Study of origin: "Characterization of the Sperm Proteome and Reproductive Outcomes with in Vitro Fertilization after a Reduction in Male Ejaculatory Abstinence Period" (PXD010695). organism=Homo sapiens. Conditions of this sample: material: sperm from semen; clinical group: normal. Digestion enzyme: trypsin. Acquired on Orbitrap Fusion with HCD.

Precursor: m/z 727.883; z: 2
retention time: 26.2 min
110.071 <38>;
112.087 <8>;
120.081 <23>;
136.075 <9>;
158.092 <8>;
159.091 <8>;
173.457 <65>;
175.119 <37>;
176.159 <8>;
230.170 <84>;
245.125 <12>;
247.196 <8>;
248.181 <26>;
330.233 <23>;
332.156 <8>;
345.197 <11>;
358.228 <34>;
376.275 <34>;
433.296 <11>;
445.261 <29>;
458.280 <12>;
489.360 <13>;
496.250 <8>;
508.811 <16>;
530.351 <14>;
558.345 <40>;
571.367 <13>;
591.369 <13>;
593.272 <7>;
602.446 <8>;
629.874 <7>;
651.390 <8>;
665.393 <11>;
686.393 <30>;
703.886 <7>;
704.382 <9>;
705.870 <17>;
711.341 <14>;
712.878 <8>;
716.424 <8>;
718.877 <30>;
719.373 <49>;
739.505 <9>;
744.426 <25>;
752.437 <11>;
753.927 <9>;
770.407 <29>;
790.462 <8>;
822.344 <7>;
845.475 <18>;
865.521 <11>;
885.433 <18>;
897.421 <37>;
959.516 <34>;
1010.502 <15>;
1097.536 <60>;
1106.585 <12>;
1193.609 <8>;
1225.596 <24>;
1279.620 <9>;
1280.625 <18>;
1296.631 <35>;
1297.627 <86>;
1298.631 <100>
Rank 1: (+229.16)-QSIWTNFSSR, high, 99%
PTMs: a TMT 6/10/11-plex tag on the N-terminus; Elemental formula: C62[13C]4H100N17[15N]O19; Theoretical neutral mass: 1453.7517 Da; Source protein: Long-chain fatty acid transport protein 4 (SLC27A4, Q6P1M0); Location: 365-374; Species: Homo sapiens; Measured neutral mass: 1453.751 Da; Stretches of unproven order: none
Peak labels:
imm. R-17	112.087
imm. F	120.081
y1-17	158.092
imm. W	159.091
y1	175.119
whole tag	230.170
y2-17	245.125
a1	330.233
y3-17	332.156
b1	358.228
b2	445.261
y4	496.250
a3	530.351
b3	558.345
y5-17	593.272
y6	711.341
a4	716.424
prec-18^2+	718.877
prec-17^2+	719.373
b4	744.426
b5	845.475
y7	897.421
b6	959.516
y8	1010.502
y9	1097.536
b7	1106.585
b8	1193.609